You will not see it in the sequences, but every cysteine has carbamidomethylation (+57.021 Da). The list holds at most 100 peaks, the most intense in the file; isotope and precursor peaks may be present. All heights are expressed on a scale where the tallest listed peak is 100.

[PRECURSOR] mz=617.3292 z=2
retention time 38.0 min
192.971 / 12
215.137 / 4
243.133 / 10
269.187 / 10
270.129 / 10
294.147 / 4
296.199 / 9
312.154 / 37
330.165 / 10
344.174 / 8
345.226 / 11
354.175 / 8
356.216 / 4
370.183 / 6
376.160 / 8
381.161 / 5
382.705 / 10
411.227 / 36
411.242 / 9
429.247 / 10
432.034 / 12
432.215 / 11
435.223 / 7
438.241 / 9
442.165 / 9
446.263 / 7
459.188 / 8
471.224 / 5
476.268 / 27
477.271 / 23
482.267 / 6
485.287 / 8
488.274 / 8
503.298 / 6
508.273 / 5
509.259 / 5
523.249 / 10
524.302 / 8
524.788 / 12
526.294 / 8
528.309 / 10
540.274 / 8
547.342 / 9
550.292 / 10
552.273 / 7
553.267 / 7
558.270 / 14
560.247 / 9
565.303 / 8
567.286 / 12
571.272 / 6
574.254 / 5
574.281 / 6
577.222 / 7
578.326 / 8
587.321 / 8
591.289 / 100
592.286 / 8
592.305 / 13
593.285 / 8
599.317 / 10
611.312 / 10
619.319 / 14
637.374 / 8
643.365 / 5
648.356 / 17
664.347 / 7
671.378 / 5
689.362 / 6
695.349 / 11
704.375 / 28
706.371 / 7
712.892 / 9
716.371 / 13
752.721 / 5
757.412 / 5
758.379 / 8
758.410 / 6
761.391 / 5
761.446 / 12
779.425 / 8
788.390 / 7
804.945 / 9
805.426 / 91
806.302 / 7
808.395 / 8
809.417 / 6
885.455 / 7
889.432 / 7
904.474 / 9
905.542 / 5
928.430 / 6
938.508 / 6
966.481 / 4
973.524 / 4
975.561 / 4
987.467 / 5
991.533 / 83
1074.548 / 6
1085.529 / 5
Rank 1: LESVTLDMLGR
Reliability: 99%
Mods: none; Molecular formula: C52H92N14O18S; Monoisotopic mass: 1232.6435 Da; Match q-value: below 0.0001; Protein: Chaperonin GroEL (groEL, P0CB35); Protein positions: 309-319; Taxon: Brucella abortus; Order taken from the database: L1-E2, L9-R11
Marked peaks: 215.137 a2, 243.133 b2, 312.154 b3-H2O, 330.165 b3, 344.174 y6-NH3^2, 345.226 y3, 411.227 b4-H2O, 476.268 y4, 552.273 y10-NH3^2, 574.254 y5-NH3, 591.289 y5, 643.365 b6, 704.375 y6, 758.379 b7, 788.390 y7-NH3, 805.426 y7, 889.432 b8, 904.474 y8, 973.524 y9-H2O, 991.533 y9

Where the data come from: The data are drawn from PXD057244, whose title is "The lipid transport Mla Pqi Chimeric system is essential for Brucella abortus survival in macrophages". The sample material stems from Brucella abortus. Conditions of this sample: material: cell lysate; extract: Strep-tag affinity pull-down of MpcA (MagStrep XT beads). Digestion enzyme: trypsin. The instrument in this experiment was timsTOF Pro.